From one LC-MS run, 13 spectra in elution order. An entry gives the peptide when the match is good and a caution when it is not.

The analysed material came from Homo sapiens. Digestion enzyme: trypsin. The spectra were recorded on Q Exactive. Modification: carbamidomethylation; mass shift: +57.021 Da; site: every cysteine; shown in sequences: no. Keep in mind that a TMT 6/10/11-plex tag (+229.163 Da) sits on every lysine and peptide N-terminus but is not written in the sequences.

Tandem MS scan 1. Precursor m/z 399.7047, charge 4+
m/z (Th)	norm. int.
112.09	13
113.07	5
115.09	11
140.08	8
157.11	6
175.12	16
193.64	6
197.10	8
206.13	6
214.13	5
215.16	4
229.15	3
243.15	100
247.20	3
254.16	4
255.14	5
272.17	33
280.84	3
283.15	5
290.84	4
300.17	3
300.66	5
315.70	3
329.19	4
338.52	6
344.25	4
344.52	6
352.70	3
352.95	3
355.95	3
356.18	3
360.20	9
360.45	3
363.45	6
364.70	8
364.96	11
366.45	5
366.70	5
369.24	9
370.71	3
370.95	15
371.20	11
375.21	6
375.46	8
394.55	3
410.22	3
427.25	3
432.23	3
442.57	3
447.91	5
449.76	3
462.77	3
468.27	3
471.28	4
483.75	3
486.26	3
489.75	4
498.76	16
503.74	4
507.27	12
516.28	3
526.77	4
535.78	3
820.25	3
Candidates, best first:
- RAS(+79.97)SREDGRPR (toss-up, 50%)
- RASS(+79.97)REDGRPR (toss-up, 45%)
These differ only in where the modification sits.
Protein match: A-kinase anchor protein 17A (AKAP17A, Q02040)
Peak labels for the leading candidate: R-17 immonium (112.09), y1-18 (157.11), y1 (175.12), b1^2+ (193.64), y3-17^2+ (206.13), int GR (214.13), y4^2+ (243.15), y2-18 (254.16), y2-17 (255.14), y2 (272.17), y5^2+ (300.66), y6-18^2+ (356.18), prec-98^4+ (375.21), b6-98^2+ (449.76), y4-17 (468.27), b7-98^2+ (507.27), b8-98^2+ (535.78)

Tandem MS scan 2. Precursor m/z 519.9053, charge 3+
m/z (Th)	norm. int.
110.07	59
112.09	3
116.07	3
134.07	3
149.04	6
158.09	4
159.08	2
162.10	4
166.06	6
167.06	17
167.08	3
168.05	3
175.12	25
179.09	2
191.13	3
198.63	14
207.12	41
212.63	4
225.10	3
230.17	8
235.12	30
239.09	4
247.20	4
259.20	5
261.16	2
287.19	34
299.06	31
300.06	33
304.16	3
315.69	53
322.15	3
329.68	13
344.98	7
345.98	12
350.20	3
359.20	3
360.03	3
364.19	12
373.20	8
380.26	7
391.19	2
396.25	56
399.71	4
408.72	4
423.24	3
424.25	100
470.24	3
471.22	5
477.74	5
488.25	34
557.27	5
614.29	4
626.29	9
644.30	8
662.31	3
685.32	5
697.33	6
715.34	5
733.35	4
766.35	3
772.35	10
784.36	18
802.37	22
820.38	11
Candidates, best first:
- GHPHSASS(+79.97)PSER (toss-up, 60%)
- GHPHS(+79.97)ASSPSER (long shot, 35%)
These differ only in where the modification sits.
Protein match: Condensin complex subunit 2 (NCAPH, Q15003)
Peak labels for the leading candidate: H immonium (110.07), R-17 immonium (112.09), y1-17 (158.09), int SA (159.08), y1 (175.12), int HP-28 (207.12), b2^2+ (212.63), int HS (225.10), intact tag (230.17), int HP (235.12), a1 (259.20), b3^2+ (261.16), b1 (287.19), y2 (304.16), int PHS (322.15), b4^2+ (329.68), b5-18^2+ (364.19), b5^2+ (373.20), y3 (391.19), a2 (396.25), b6-18^2+ (399.71), b6^2+ (408.72), b2 (424.25), y4-18 (470.24), y4-17 (471.22), y4 (488.25), y5-98 (557.27), y6-98 (644.30), y7-98 (715.34), y8-98 (802.37)

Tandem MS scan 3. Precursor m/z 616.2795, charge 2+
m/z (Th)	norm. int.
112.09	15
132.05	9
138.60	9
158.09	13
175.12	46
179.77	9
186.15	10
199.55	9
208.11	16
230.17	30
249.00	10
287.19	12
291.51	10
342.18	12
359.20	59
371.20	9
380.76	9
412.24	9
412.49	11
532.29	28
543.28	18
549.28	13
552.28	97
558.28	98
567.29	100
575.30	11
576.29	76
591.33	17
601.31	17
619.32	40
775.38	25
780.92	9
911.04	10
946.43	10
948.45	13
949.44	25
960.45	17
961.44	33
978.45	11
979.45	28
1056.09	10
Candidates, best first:
- GGSTSSS(+79.97)PSR (very likely, 85%)
- GGSTS(+79.97)SSPSR (long shot, 10%)
These differ only in where the modification sits.
Monoisotopic mass: 1230.5445 Da | Matched intensity: 41% | Protein match: Delta(14)-sterol reductase LBR (LBR, Q14739) | Residues whose order the peaks leave open: G2-T4, S6-S7, P8-S9
Peak labels for the leading candidate: R-17 immonium (112.09), y1-17 (158.09), y1 (175.12), intact tag (230.17), b1 (287.19), y3-17 (342.18), y3 (359.20), b4 (532.29), prec-98^2+ (567.29), a5 (591.33), b5-18 (601.31), b5 (619.32), b7-98 (775.38)

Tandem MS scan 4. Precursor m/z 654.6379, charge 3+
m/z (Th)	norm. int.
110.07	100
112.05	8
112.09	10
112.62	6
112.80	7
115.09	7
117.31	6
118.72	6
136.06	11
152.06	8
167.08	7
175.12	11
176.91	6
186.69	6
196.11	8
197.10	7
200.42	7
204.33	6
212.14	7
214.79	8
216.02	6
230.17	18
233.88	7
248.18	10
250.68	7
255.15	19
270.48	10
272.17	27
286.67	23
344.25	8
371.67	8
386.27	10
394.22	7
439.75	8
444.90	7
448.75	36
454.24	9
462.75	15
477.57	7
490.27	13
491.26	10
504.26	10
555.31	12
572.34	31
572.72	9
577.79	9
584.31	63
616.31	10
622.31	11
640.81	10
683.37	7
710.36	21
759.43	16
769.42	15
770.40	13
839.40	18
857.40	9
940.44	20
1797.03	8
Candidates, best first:
- RADAGSHTEGS(+79.97)PSQPR (near certain, 99%)
Monoisotopic mass: 1960.8955 Da | Matched intensity: 58% | Protein match: Zinc finger protein castor homolog 1 (CASZ1, Q86V15) | Residues whose order the peaks leave open: A2-D3, A4-S6, T8-E9, G10-S11, P12-Q14
Peak labels: H immonium (110.07), R-17 immonium (112.09), y1 (175.12), intact tag (230.17), y2-17 (255.15), y2 (272.17), b3^2+ (286.67), b1 (386.27), b6^2+ (394.22), b7^2+ (462.75), b8-18^2+ (504.26), b3-17 (555.31), b3 (572.34), b9^2+ (577.79), y5 (584.31), b11-98^2+ (640.81), b5-17 (683.37), y7-98 (710.36), b6-18 (769.42), b6-17 (770.40), y8-98 (839.40), y9-98 (940.44)

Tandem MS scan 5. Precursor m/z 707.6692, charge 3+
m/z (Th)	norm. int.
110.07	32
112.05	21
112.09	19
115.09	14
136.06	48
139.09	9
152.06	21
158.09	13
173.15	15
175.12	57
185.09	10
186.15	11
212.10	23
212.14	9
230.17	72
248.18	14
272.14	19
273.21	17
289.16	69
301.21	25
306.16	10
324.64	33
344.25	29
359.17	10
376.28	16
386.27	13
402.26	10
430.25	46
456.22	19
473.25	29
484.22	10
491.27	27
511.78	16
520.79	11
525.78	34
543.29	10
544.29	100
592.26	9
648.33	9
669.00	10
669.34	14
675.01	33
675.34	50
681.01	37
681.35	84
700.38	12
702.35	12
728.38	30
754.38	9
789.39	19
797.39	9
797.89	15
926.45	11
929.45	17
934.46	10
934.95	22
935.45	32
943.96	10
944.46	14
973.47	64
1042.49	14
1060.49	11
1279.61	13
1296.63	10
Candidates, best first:
- AENPSPRS(+79.97)PSSQTPNSR (very likely, 95%)
Monoisotopic mass: 2119.9851 Da | Matched intensity: 49% | Protein match: Denticleless protein homolog (DTL, Q9NZJ0) | Residues whose order the peaks leave open: P4-S5, P6-R7, P9-S10, Q12-T13, P14-S16
Peak labels: R-17 immonium (112.09), y1-17 (158.09), y1 (175.12), intact tag (230.17), a1 (273.21), b1 (301.21), y3-17 (359.17), a2 (402.26), b2 (430.25), y4-17 (456.22), y4 (473.25), b7^2+ (491.27), b8-98^2+ (525.78), b3 (544.29), y12-98^2+ (648.33), prec-98^3+ (675.01), prec-98^3+ isotope (675.34), a5 (700.38), y6 (702.35), b5 (728.38), y7 (789.39), y15-98^2+ (797.39), y15-98^2+ isotope (797.89), y9 (973.47), y10-98 (1042.49)

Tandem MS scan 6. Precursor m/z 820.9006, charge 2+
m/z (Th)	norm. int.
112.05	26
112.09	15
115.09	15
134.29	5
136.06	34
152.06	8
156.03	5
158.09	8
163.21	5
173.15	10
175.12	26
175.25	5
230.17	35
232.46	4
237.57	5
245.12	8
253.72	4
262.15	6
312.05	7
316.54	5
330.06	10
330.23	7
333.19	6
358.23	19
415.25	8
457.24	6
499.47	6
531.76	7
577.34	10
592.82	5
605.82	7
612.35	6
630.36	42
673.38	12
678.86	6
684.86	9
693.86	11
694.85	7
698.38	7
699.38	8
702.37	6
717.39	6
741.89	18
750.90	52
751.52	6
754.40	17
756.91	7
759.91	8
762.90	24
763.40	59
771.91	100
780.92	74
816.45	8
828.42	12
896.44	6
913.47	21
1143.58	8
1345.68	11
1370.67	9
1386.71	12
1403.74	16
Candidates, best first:
- QGSGRES(+79.97)PSLASR (near certain, 99%)
Monoisotopic mass: 1639.7882 Da | Matched intensity: 39% | Protein match: Ataxin-2-like protein (ATXN2L, Q8WWM7) | Residues whose order the peaks leave open: S3-S7, P8-L10
Peak labels: R-17 immonium (112.09), y1-17 (158.09), y1 (175.12), intact tag (230.17), y2-17 (245.12), y2 (262.15), a1 (330.23), y3 (333.19), b1 (358.23), b2 (415.25), b7-98^2+ (457.24), b10-98^2+ (605.82), y6-18 (612.35), y6 (630.36), b12-98^2+ (684.86), b5-17 (698.38), y7-98 (699.38), prec-98^2+ (771.91), y8-98 (828.42), b7-98 (913.47)

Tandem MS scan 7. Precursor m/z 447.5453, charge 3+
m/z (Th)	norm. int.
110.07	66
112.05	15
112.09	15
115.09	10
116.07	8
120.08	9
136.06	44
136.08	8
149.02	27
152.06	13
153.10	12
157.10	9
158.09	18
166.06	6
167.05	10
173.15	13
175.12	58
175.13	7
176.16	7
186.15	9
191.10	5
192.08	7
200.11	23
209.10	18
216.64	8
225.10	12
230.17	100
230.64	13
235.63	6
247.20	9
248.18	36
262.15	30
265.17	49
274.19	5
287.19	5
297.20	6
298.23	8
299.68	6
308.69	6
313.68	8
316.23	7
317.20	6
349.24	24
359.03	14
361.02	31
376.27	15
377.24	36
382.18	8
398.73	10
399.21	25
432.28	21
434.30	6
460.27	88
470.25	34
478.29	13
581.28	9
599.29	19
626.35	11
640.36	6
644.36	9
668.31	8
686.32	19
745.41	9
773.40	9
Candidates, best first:
- FT(+79.97)PSEAHSR (likely, 80%)
- FTPS(+79.97)EAHSR (long shot, 20%)
These differ only in where the modification sits.
Protein match: Histone-lysine N-methyltransferase 2A (KMT2A, Q03164)
Peak labels for the leading candidate: H immonium (110.07), R-17 immonium (112.09), F immonium (120.08), y1-17 (158.09), y1 (175.12), y3-18^2+ (191.10), y3^2+ (200.11), int AH (209.10), int HS (225.10), intact tag (230.17), y4^2+ (235.63), y2 (262.15), a1 (349.24), b1 (377.24), y3-17 (382.18), y3 (399.21), b2-98 (460.27), y4 (470.25), y5-18 (581.28), y5 (599.29), b4-98 (644.36), y6-18 (668.31), y6 (686.32), b5-98 (773.40)

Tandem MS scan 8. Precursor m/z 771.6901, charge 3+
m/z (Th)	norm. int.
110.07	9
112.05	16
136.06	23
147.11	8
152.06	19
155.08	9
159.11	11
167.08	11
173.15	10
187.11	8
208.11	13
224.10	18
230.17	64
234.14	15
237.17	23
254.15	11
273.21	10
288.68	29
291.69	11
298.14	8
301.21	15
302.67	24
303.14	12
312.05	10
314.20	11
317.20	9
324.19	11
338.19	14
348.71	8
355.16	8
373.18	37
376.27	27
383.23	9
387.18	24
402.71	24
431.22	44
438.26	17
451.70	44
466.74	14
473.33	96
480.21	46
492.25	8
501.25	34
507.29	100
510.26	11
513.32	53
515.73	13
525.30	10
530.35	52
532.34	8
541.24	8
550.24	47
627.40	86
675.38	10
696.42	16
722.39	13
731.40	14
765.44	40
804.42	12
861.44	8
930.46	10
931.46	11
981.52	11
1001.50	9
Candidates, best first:
- AHS(+79.97)PAEGASVESSS(+79.97)PGPK (very likely, 90%)
- AHS(+79.97)PAEGASVES(+79.97)SSPGPK (long shot, 5%)
These differ only in where the modification sits.
Monoisotopic mass: 2312.0493 Da | Matched intensity: 70% | Protein match: Folliculin (FLCN, Q8NFG4) | Residues whose order the peaks leave open: P4-A5, S9-S14
Peak labels for the leading candidate: H immonium (110.07), int PG (155.08), int SV-28 (159.11), int SV (187.11), intact tag (230.17), y2^2+ (237.17), b3-98^2+ (254.15), a1 (273.21), int PAE (298.14), b1 (301.21), b4-98^2+ (302.67), b3^2+ (303.14), y4^2+ (314.20), b5-98^2+ (338.19), y5-98^2+ (348.71), int PAEG (355.16), y1 (376.27), b5^2+ (387.18), b6-98^2+ (402.71), b7-98^2+ (431.22), b2 (438.26), b6^2+ (451.70), b8-98^2+ (466.74), y2 (473.33), b7^2+ (480.21), b3-98 (507.29), b9-98^2+ (510.26), y3-17 (513.32), b8^2+ (515.73), y3 (530.35), b9-18^2+ (550.24), y4 (627.40), b5-98 (675.38), y5-98 (696.42), b6-98 (804.42), b7-98 (861.44)

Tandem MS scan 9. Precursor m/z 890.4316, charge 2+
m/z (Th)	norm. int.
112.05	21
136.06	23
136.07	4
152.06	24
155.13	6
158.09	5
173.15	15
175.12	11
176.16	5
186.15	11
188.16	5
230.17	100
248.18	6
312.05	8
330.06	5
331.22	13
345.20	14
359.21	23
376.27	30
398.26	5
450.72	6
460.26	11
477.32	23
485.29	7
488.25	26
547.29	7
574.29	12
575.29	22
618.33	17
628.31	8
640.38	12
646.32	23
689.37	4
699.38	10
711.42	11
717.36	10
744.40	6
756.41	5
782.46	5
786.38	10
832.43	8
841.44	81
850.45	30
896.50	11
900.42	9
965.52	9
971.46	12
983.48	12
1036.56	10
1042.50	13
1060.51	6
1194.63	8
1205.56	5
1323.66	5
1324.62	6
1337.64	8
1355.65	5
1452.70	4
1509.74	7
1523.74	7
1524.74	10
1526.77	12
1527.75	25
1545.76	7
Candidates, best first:
- EESAAS(+79.97)GGAAYTK (near certain, 99%)
Monoisotopic mass: 1778.8494 Da | Matched intensity: 58% | Protein match: Thyroid hormone receptor-associated protein 3 (THRAP3, Q9Y2W1) | Residues whose order the peaks leave open: none
Peak labels: Y immonium (136.07), intact tag (230.17), a1 (331.22), b1 (359.21), y1 (376.27), a2 (460.26), y2 (477.32), b2 (488.25), a3 (547.29), b3 (575.29), a4 (618.33), b4-18 (628.31), y3 (640.38), b4 (646.32), a5 (689.37), y4 (711.42), b5 (717.36), y5 (782.46), b6-98 (786.38), prec-98^2+ (841.44), y7 (896.50), b8-98 (900.42), y8-98 (965.52), b9-98 (971.46), y9-98 (1036.56), b10-98 (1042.50), y11-98 (1194.63)

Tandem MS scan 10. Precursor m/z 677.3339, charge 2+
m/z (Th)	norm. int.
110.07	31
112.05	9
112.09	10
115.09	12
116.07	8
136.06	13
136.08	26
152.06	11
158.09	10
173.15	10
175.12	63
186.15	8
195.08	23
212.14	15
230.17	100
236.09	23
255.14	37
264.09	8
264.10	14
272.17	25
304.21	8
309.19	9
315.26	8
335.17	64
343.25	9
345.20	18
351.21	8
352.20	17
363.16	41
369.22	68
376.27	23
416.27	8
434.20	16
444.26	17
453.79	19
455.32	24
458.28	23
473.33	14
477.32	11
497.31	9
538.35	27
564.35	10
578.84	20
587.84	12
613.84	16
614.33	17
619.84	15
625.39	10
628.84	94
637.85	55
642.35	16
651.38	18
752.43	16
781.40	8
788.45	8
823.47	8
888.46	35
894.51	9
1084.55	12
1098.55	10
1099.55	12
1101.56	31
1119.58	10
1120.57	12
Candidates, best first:
- LDSS(+79.97)PVSSPR (likely, 75%)
- LDS(+79.97)SPVSSPR (long shot, 25%)
These differ only in where the modification sits.
Protein match: Zinc finger C3H1 domain-containing protein (ZFC3H1, O60293)
Peak labels for the leading candidate: R-17 immonium (112.09), y1-17 (158.09), y1 (175.12), intact tag (230.17), y2-17 (255.14), y2 (272.17), a1 (315.26), b1 (343.25), b2 (458.28), b4-98 (614.33), y6 (642.35)

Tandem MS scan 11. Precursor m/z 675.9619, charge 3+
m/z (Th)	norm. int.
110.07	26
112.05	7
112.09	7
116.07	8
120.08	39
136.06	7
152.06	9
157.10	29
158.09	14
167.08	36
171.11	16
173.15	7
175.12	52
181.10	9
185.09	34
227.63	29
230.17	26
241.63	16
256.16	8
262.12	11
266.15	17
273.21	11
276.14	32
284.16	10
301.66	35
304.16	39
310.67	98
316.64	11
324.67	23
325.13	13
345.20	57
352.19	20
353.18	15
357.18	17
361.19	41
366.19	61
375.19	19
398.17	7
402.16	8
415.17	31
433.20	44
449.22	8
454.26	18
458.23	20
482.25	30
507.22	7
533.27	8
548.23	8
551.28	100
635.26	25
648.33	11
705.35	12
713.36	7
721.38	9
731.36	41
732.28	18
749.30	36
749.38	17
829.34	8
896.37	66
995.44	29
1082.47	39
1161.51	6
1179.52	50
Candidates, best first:
- DHS(+79.97)PTPSVFNSDEER (near certain, 99%)
Monoisotopic mass: 2024.8680 Da | Matched intensity: 66% | Protein match: Pre-mRNA 3'-end-processing factor FIP1 (FIP1L1, Q6UN15) | Residues whose order the peaks leave open: P4-T5
Peak labels: H immonium (110.07), R-17 immonium (112.09), F immonium (120.08), int PS-28 (157.10), y1-17 (158.09), int PS-18 (167.08), y1 (175.12), int PS (185.09), intact tag (230.17), b2^2+ (241.63), int FN (262.12), int PSV-18 (266.15), b3-98^2+ (276.14), int PSV (284.16), y2 (304.16), b4-98^2+ (324.67), b3^2+ (325.13), b1 (345.20), b5-98^2+ (375.19), b5-18^2+ (415.17), y3 (433.20), a2 (454.26), b2 (482.25), b7-18^2+ (507.22), y4 (548.23), b3-98 (551.28), y5 (635.26), b4-98 (648.33), y6-17 (732.28), y6 (749.30), b5-98 (749.38), b5-18 (829.34), y7 (896.37), y8 (995.44), y9 (1082.47), y10-18 (1161.51), y10 (1179.52)

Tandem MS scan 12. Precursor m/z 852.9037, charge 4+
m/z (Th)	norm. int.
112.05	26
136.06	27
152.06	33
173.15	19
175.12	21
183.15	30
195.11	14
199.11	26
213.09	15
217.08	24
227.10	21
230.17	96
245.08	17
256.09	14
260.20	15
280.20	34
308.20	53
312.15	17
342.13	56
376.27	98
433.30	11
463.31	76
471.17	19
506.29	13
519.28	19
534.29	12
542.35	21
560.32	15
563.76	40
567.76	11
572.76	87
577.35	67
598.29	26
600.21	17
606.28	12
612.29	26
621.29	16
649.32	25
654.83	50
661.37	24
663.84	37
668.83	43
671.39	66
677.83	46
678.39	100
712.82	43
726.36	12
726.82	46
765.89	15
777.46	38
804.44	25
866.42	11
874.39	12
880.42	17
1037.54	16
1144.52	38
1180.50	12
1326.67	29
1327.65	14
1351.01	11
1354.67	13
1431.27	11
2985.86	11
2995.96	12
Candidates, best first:
- ERECSPSS(+79.97)PLPPLPEDEEGSEVTNSK (toss-up, 50%)
- ERECS(+79.97)PSSPLPPLPEDEEGSEVTNSK (long shot, 20%)
- ERECSPS(+79.97)SPLPPLPEDEEGSEVTNSK (long shot, 20%)
These differ only in where the modification sits.
Protein match: Protein lin-37 homolog (LIN37, Q96GY3)
Peak labels for the leading candidate: intact tag (230.17), int PLP (308.20), int PED (342.13), y1 (376.27), y2 (463.31), int PEDE (471.17), int PPLPE (534.29), y3-17 (560.32), b8-98^2+ (572.76), y3 (577.35), int PEDEE (600.21), b9-98^2+ (621.29), int PPLPED (649.32), y10^2+ (654.83), y4-17 (661.37), b10-98^2+ (677.83), y4 (678.39), b11-98^2+ (726.36), b10^2+ (726.82), y5 (777.46), b5-17 (874.39), b13^2+ (880.42), b8-98 (1144.52), b10-98 (1354.67)

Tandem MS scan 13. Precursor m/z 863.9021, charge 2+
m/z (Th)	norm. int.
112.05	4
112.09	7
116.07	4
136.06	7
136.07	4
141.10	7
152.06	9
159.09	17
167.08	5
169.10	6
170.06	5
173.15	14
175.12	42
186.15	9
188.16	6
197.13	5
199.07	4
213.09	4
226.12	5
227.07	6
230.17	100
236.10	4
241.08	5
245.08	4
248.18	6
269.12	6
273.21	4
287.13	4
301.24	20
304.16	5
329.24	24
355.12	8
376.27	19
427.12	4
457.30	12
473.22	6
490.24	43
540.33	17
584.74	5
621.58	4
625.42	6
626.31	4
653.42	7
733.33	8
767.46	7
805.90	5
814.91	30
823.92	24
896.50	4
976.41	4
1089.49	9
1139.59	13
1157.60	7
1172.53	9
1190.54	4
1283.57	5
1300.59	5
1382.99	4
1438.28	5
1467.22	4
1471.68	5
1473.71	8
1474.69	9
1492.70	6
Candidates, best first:
- VQT(+79.97)LNEQDWER (near certain, 99%)
Monoisotopic mass: 1725.7926 Da | Matched intensity: 59% | Protein match: Liprin-alpha-1 (PPFIA1, Q13136) | Residues whose order the peaks leave open: N5-E6, Q7-D8
Peak labels: R-17 immonium (112.09), W immonium (159.09), y1 (175.12), intact tag (230.17), y2-17 (287.13), a1 (301.24), y2 (304.16), b1 (329.24), b2 (457.30), y3-17 (473.22), y3 (490.24), b3-98 (540.33), b4-98 (653.42), y5 (733.33), b5-98 (767.46), prec-98^2+ (814.91), b6-98 (896.50), y7 (976.41), y8 (1089.49), b8-98 (1139.59), y9-98 (1172.53), y10-98 (1300.59)